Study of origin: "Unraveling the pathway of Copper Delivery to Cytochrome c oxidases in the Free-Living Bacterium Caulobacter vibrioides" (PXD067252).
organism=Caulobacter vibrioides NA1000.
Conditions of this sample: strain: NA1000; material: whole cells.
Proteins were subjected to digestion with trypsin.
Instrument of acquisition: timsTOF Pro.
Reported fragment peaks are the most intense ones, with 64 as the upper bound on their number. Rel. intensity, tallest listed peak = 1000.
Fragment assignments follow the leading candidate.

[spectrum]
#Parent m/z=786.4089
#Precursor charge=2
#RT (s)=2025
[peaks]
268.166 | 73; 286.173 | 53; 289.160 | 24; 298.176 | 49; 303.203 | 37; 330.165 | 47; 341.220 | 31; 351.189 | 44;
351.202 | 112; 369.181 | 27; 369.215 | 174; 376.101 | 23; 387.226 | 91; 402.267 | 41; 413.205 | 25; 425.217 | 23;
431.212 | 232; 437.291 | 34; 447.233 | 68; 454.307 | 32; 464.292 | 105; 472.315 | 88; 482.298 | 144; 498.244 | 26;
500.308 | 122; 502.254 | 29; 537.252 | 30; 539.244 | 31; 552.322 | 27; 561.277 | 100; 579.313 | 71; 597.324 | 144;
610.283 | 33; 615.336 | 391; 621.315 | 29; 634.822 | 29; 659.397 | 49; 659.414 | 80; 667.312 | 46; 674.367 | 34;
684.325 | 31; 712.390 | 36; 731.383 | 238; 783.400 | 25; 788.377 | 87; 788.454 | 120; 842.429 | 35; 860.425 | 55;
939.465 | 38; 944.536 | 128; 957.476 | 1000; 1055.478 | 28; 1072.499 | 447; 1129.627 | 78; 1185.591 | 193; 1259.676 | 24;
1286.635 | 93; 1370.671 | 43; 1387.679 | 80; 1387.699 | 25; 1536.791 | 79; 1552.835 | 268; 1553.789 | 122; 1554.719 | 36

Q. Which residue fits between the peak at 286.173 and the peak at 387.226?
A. Here the gap is 101.053, a match for threonine (T) with its residue mass of 101.048.

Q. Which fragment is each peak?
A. y2 at 289.16, y4 at 447.23, y5 at 561.28, y6 at 674.37, y7 at 731.38, y8 at 860.43, y9 at 957.48, y10 at 1072.50, y11 at 1185.59, y12 at 1286.64, y13 at 1387.68, b3 at 286.17, b4 at 387.23, b5 at 500.31, b6 at 615.34, b7 at 712.39, y9-H2O at 939.47, y10-NH3 at 1055.48, y12-H2O^2+ at 634.82, y13-NH3 at 1370.67, b3-H2O at 268.17, b4-H2O at 369.22, b5-H2O at 482.30, b6-H2O at 597.32, a5 at 472.32, int. TLD at 330.17, int. TTLD at 431.21

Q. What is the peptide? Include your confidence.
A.
* ALTTLDPEGLNGTNR [99%]
Further peaks fit a co-eluting peptide: QIAENAGVEGSIVVGK [z=2] - y3 at 303.20, y7 at 659.41, b8 at 783.40, y8 at 788.45, y12 at 1129.63